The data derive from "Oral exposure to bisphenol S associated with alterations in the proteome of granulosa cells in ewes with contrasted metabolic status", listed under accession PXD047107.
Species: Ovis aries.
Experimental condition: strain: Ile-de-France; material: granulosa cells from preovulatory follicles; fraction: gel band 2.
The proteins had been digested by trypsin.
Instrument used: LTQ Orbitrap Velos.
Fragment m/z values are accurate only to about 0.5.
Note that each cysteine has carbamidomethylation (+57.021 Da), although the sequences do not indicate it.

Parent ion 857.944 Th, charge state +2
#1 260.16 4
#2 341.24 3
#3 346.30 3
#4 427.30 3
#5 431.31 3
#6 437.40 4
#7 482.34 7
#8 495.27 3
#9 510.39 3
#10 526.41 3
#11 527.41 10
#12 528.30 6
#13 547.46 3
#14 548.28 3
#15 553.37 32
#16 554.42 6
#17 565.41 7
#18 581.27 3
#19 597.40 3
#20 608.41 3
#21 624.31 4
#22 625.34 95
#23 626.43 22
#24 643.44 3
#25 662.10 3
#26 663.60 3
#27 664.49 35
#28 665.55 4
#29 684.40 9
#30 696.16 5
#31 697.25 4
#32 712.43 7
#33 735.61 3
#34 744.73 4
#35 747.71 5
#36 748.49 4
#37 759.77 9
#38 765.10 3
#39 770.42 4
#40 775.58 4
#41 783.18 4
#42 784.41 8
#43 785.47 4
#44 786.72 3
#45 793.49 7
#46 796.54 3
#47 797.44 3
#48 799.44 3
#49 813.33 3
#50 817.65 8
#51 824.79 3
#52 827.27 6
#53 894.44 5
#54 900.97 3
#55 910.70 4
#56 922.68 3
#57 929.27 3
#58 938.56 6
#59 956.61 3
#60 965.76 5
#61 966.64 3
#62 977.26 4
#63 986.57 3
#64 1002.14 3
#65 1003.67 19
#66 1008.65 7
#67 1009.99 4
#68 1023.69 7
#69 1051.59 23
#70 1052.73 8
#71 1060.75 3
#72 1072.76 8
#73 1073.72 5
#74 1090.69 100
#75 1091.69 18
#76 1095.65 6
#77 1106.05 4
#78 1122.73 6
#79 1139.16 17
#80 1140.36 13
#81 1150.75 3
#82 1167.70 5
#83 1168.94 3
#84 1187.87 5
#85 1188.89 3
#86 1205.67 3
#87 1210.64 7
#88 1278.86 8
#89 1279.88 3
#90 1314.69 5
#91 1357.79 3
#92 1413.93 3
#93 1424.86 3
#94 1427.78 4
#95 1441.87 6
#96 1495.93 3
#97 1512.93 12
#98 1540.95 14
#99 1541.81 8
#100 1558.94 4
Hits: no peptide assigned
Observed mass: 1713.873 Da